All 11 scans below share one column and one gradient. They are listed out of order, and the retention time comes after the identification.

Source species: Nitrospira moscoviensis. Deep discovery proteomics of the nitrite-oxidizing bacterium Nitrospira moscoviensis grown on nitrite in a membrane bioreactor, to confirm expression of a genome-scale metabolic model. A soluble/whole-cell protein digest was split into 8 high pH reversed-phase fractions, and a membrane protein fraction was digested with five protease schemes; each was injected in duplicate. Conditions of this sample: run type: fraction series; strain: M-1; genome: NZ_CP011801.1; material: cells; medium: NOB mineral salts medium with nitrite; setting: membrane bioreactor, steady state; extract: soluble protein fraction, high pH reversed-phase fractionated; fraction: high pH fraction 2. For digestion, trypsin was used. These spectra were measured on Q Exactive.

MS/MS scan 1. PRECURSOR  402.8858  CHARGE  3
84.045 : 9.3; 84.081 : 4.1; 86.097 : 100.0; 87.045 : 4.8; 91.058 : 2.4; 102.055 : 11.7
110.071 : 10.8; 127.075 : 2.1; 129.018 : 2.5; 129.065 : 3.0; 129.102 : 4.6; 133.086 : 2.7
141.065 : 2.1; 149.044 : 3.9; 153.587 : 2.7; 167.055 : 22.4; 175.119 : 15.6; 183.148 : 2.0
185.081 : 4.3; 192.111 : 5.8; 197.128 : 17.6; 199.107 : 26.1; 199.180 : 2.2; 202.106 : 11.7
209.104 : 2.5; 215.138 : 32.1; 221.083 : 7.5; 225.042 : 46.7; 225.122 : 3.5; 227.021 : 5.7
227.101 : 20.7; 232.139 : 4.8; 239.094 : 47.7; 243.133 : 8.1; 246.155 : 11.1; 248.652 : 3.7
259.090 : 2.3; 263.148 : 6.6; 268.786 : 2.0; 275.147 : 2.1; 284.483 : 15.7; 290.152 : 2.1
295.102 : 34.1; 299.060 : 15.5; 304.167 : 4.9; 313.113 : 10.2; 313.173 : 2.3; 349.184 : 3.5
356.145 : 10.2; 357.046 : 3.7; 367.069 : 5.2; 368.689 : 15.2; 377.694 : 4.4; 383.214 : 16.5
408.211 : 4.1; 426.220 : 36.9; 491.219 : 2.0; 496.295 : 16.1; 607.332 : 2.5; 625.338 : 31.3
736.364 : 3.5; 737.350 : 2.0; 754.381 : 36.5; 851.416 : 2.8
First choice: ELLPEELHAR, 99%
Fragment matches:
175.12	y1
246.16	y2
383.21	y3
192.11	y3(2+)
496.30	y4
248.65	y4(2+)
625.34	y5
313.17	y5(2+)
754.38	y6
377.69	y6(2+)
426.22	y7(2+)
284.48	y7(3+)
243.13	b2
607.33	y5-18
304.17	y5-18(2+)
736.36	y6-18
737.35	y6-17
368.69	y6-18(2+)
225.12	b2-18
102.06	a1
215.14	a2
199.11	internal PE-28
209.10	internal HA
227.10	internal PE
259.09	internal EE
356.15	internal PEE
84.05	immonium E-18
86.10	immonium L/I
110.07	immonium H
Retention time: 42.0 min

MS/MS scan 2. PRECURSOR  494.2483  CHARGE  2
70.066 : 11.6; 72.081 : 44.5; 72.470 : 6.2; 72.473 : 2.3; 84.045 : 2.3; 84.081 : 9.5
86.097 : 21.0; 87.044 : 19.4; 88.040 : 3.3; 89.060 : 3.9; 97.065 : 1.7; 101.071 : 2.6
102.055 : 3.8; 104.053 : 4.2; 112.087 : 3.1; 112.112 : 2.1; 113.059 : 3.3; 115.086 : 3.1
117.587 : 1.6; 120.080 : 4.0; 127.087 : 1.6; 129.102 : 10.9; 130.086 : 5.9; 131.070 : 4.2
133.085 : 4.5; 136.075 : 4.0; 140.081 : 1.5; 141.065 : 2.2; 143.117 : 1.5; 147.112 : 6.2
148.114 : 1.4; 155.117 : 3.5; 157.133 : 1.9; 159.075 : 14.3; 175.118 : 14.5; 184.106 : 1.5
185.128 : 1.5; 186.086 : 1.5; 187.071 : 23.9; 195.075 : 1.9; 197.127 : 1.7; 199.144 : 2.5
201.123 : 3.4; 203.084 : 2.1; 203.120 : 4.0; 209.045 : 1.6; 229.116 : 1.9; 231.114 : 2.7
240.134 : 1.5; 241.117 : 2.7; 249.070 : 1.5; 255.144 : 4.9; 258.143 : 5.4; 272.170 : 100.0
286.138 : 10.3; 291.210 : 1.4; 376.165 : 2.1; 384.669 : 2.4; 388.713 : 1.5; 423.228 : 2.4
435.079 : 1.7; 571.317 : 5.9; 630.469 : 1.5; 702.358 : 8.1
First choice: DAVMALDPR, 98%
Fragment matches:
175.12	y1
272.17	y2
571.32	y5
702.36	y6
187.07	b2
286.14	b3
255.14	y2-17
88.04	a1
159.08	a2
258.14	a3
157.13	internal AL-28
185.13	internal AL
201.12	internal LD-28
203.08	internal MA
203.12	internal VM-28
229.12	internal LD
231.11	internal VM
70.07	immonium P
72.08	immonium V
86.10	immonium L/I
104.05	immonium M
112.09	immonium R-17
Retention time: 43.5 min

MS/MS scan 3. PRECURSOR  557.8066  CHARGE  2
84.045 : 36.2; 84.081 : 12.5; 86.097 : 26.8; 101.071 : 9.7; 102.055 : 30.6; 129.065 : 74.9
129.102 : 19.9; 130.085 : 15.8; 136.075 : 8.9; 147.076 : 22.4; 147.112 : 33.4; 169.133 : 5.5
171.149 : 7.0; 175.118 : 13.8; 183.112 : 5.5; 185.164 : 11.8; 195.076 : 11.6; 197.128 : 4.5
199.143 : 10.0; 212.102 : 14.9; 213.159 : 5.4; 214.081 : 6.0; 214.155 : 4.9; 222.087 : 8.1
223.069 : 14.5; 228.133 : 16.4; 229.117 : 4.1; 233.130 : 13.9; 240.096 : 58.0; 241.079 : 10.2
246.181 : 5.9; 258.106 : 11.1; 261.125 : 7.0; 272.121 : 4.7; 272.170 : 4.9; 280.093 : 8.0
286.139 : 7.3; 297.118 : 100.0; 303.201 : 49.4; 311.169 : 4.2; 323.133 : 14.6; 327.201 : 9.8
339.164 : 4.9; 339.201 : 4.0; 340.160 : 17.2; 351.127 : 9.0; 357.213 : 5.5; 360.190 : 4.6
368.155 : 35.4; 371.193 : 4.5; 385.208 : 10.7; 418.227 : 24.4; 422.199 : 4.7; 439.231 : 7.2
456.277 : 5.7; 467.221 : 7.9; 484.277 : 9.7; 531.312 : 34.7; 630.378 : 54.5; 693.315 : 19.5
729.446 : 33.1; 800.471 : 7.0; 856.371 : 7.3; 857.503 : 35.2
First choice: EQGAVVLDGVK, 99%
Fragment matches:
147.11	y1
246.18	y2
303.20	y3
418.23	y4
531.31	y5
630.38	y6
729.45	y7
857.50	y9
258.11	b2
129.10	y1-18
130.09	y1-17
484.28	y10-18(2+)
240.10	b2-18
241.08	b2-17
297.12	b3-18
368.16	b4-18
467.22	b5-18
102.06	a1
129.07	internal GA
171.15	internal VV-28
185.16	internal VL-28
199.14	internal VV
213.16	internal VL
228.13	internal GAV
229.12	internal LD
272.12	internal DGV
286.14	internal LDG
327.20	internal GAVV
385.21	internal VLDG
84.05	immonium E-18
84.08	immonium K-17
86.10	immonium L/I
101.07	immonium Q
Retention time: 34.5 min

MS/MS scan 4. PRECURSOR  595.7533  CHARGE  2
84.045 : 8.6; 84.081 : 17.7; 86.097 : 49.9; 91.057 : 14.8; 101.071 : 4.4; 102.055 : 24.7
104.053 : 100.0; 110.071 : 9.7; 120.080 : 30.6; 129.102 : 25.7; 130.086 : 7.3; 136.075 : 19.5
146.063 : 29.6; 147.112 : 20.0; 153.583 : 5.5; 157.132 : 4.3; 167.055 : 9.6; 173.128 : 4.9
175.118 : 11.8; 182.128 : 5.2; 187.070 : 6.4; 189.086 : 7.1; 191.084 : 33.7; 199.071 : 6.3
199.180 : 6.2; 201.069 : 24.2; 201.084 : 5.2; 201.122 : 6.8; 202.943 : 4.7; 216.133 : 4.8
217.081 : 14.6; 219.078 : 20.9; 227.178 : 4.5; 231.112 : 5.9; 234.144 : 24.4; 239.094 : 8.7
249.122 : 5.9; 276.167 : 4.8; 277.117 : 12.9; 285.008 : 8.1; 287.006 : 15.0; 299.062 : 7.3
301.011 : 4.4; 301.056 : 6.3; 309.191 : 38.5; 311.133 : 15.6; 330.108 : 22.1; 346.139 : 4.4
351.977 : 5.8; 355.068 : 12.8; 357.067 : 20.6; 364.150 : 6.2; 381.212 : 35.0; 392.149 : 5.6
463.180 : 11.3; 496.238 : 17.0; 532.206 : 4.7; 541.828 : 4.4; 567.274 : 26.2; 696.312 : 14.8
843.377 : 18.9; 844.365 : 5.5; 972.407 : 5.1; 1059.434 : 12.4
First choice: MSEFEADFSK, 99%
Fragment matches:
147.11	y1
234.14	y2
381.21	y3
496.24	y4
567.27	y5
696.31	y6
843.38	y7
219.08	b2
129.10	y1-18
130.09	y1-17
216.13	y2-18
201.07	b2-18
330.11	b3-18
191.08	a2
187.07	internal AD
189.09	internal SE-28
199.07	internal SE-18
201.08	internal EA
217.08	internal SE
249.12	internal EF-28
277.12	internal EF
346.14	internal SEF-18
364.15	internal SEF
463.18	internal FEAD
84.05	immonium E-18
84.08	immonium K-17
102.06	immonium E
104.05	immonium M
120.08	immonium F
Retention time: 49.6 min

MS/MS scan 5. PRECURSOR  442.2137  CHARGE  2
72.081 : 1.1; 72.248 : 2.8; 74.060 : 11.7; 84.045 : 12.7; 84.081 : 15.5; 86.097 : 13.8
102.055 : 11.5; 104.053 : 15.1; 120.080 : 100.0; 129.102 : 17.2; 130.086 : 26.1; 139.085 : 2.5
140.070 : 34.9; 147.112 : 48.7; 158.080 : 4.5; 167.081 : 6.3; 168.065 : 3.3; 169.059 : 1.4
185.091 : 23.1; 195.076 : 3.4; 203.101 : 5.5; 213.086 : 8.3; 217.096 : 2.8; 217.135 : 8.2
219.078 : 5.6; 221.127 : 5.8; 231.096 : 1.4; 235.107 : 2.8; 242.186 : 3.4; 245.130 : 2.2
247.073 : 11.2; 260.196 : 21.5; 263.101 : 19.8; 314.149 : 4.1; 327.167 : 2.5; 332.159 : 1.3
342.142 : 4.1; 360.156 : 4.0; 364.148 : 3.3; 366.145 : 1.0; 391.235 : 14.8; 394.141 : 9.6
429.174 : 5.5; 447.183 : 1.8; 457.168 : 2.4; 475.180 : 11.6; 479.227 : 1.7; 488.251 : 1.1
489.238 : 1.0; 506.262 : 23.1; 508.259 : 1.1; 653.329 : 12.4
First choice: ETFDMIK, 99%
Fragment matches:
147.11	y1
260.20	y2
391.24	y3
506.26	y4
653.33	y5
327.17	y5(2+)
231.10	b2
129.10	y1-18
130.09	y1-17
242.19	y2-18
488.25	y4-18
489.24	y4-17
213.09	b2-18
360.16	b3-18
475.18	b4-18
102.06	a1
203.10	a2
217.14	internal MI-28
219.08	internal DM-28
235.11	internal FD-28
245.13	internal MI
247.07	internal DM
263.10	internal FD
364.15	internal TFD
394.14	internal FDM
74.06	immonium T
84.05	immonium E-18
84.08	immonium K-17
86.10	immonium L/I
104.05	immonium M
120.08	immonium F
Retention time: 40.6 min

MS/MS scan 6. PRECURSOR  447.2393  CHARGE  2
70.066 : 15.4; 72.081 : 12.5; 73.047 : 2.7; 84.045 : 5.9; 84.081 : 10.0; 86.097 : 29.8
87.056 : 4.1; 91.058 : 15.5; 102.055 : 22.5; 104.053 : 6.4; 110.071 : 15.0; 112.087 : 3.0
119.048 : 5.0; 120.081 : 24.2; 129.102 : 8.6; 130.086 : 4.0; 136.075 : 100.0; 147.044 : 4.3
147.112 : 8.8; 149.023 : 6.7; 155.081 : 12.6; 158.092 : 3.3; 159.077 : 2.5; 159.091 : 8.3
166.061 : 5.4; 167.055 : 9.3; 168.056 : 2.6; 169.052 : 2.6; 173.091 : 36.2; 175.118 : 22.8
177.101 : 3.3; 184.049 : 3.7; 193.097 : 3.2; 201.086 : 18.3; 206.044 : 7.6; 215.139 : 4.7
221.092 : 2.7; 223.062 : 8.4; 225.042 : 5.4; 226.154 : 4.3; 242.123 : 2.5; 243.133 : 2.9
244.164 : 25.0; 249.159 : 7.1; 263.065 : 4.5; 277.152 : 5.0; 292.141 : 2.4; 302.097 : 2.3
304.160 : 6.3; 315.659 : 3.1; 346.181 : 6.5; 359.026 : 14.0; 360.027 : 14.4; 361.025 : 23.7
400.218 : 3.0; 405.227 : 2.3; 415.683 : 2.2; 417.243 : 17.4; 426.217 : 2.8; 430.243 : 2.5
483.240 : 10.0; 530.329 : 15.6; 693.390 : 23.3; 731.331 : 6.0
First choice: AEYLLER, 99%
Fragment matches:
175.12	y1
304.16	y2
417.24	y3
530.33	y4
693.39	y5
201.09	b2
158.09	y1-17
400.22	y3-17
173.09	a2
215.14	internal LE-28
243.13	internal LE
249.16	internal YL-28
277.15	internal YL
84.05	immonium E-18
86.10	immonium L/I
102.06	immonium E
112.09	immonium R-17
136.08	immonium Y
Retention time: 34.6 min

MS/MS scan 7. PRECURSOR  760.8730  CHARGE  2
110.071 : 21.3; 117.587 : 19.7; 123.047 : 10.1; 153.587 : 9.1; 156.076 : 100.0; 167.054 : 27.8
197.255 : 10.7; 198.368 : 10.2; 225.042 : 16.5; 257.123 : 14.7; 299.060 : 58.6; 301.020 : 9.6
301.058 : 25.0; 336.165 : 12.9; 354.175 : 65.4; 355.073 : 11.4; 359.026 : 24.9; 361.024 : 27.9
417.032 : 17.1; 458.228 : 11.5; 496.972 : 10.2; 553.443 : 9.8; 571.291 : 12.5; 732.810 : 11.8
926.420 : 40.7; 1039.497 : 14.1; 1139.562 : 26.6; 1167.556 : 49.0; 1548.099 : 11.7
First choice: ETARPQQDLQPTH, 99%
Fragment matches:
156.08	y1
257.12	y2
354.18	y3
458.23	b4
926.42	b8
1039.50	b9
1167.56	b10
336.17	y3-18
1139.56	a10
110.07	immonium H
Retention time: 17.6 min

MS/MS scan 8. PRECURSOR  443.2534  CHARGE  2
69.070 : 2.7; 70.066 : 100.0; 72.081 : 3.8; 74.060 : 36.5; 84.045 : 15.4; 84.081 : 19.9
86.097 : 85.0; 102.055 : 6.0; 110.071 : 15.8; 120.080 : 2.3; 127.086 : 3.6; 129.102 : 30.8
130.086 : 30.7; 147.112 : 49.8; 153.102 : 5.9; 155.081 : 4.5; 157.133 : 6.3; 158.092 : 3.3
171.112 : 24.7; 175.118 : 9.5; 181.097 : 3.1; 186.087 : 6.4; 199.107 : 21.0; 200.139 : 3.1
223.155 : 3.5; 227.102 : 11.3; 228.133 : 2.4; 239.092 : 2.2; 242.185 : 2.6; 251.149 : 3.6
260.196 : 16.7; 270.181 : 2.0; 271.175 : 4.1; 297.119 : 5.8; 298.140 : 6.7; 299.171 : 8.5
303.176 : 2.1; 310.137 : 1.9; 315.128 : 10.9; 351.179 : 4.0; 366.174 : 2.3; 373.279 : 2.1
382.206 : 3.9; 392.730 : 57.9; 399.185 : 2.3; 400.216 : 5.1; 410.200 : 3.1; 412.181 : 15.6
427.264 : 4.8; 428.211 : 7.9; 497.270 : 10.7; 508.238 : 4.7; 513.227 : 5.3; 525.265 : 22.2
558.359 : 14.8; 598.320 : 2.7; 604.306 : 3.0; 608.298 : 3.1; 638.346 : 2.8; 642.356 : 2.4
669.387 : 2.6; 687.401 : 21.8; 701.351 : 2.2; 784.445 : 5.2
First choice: TPEANIIK, 99%
Fragment matches:
147.11	y1
260.20	y2
373.28	y3
558.36	y5
687.40	y6
784.45	y7
392.73	y7(2+)
199.11	b2
399.19	b4
513.23	b5
129.10	y1-18
130.09	y1-17
242.19	y2-18
669.39	y6-18
181.10	b2-18
310.14	b3-18
608.30	b6-18
74.06	a1
171.11	a2
158.09	internal AN-28
186.09	internal AN
200.14	internal NI-28
227.10	internal PE
228.13	internal NI
297.12	internal EAN-18
298.14	internal PEA
299.17	internal ANI
315.13	internal EAN
412.18	internal PEAN
428.21	internal EANI
525.27	internal PEANI
638.35	internal PEANII
70.07	immonium P
84.05	immonium E-18
84.08	immonium K-17
86.10	immonium L/I
102.06	immonium E
Retention time: 22.6 min

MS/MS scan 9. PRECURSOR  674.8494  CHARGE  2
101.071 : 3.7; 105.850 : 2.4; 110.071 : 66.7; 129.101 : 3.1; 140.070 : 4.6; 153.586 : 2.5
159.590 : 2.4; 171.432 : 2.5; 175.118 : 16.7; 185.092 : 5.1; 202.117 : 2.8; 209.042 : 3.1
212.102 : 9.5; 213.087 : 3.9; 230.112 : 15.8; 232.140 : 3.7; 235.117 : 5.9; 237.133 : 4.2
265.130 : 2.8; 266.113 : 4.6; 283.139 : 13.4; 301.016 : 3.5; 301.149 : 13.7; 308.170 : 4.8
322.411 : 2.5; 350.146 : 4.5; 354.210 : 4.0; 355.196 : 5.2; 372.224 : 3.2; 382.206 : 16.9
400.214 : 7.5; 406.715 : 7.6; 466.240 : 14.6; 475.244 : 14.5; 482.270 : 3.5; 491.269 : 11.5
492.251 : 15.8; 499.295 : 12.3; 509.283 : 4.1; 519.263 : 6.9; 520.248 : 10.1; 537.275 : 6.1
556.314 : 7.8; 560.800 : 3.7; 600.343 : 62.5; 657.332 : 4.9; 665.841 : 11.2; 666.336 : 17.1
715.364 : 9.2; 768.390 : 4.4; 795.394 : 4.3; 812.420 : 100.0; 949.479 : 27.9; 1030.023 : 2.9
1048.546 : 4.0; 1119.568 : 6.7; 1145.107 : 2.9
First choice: QTAVHPDTPQVR, 99%
Fragment matches:
175.12	y1
499.30	y4
600.34	y5
715.36	y6
812.42	y7
406.72	y7(2+)
949.48	y8
475.24	y8(2+)
1048.55	y9
230.11	b2
301.15	b3
400.21	b4
537.28	b5
482.27	y4-17
795.39	y7-17
466.24	y8-18(2+)
212.10	b2-18
213.09	b2-17
283.14	b3-18
382.21	b4-18
519.26	b5-18
520.25	b5-17
101.07	a1
202.12	a2
372.22	a4
509.28	a5
665.84	precursor-18(2+)
666.34	precursor-17(2+)
235.12	internal HP
237.13	internal VH
308.17	internal AVH
350.15	internal HPD
110.07	immonium H
Retention time: 18.5 min

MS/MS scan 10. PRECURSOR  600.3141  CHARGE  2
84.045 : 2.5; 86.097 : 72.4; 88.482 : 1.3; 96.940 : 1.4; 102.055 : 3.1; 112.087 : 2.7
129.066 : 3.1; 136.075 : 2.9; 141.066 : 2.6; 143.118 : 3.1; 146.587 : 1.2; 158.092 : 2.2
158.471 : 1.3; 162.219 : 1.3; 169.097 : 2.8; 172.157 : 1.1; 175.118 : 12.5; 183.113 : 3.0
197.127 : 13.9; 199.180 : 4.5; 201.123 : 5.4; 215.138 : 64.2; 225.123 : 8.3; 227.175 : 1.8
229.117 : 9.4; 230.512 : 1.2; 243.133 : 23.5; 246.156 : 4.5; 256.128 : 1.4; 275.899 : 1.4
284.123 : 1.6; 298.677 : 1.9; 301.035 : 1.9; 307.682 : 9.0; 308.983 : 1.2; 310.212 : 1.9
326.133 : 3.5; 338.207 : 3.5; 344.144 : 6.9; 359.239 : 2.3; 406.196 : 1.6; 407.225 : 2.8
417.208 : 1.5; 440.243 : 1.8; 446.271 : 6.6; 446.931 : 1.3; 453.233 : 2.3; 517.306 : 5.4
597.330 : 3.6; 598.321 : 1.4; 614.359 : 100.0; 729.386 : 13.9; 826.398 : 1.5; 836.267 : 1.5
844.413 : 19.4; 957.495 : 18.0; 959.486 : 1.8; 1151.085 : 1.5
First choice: ELLDDPASLAR, 99%
Fragment matches:
175.12	y1
246.16	y2
359.24	y3
446.27	y4
517.31	y5
614.36	y6
307.68	y6(2+)
729.39	y7
844.41	y8
957.50	y9
243.13	b2
158.09	y1-17
597.33	y6-17
298.68	y6-18(2+)
826.40	y8-18
225.12	b2-18
338.21	b3-18
453.23	b4-18
102.06	a1
215.14	a2
169.10	internal PA
183.11	internal SL-18
199.18	internal LL-28
201.12	internal SL
227.18	internal LL
229.12	internal LD
256.13	internal PAS
284.12	internal DPA
344.14	internal LDD
84.05	immonium E-18
86.10	immonium L/I
112.09	immonium R-17
Retention time: 57.2 min

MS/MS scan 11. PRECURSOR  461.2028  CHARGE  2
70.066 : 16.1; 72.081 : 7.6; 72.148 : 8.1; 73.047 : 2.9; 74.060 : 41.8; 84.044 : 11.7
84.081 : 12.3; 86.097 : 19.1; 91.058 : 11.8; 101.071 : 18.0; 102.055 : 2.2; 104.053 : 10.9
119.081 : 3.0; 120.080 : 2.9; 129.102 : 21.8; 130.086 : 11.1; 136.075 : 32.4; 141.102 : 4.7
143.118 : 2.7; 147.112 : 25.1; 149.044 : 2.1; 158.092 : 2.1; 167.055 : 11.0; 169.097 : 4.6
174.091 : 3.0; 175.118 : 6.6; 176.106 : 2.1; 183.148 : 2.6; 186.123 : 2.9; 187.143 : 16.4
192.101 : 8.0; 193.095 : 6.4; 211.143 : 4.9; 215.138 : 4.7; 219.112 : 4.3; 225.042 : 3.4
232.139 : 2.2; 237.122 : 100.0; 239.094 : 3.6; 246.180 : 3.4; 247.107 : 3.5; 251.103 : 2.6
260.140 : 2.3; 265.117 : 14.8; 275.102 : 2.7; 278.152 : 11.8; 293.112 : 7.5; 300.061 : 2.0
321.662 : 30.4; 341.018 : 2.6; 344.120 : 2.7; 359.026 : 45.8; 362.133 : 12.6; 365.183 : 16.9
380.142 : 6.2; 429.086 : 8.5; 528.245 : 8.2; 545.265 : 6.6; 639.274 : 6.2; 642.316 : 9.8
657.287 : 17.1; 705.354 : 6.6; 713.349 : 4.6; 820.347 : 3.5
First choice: TYEYSMK, 99%
Fragment matches:
147.11	y1
278.15	y2
365.18	y3
528.25	y4
657.29	y5
820.35	y6
265.12	b2
129.10	y1-18
130.09	y1-17
260.14	y2-18
639.27	y5-18
247.11	b2-18
74.06	a1
237.12	a2
251.10	internal YS
275.10	internal YE-18
293.11	internal YE
362.13	internal EYS-18
380.14	internal EYS
84.04	immonium E-18
84.08	immonium K-17
102.06	immonium E
104.05	immonium M
136.08	immonium Y
Retention time: 23.7 min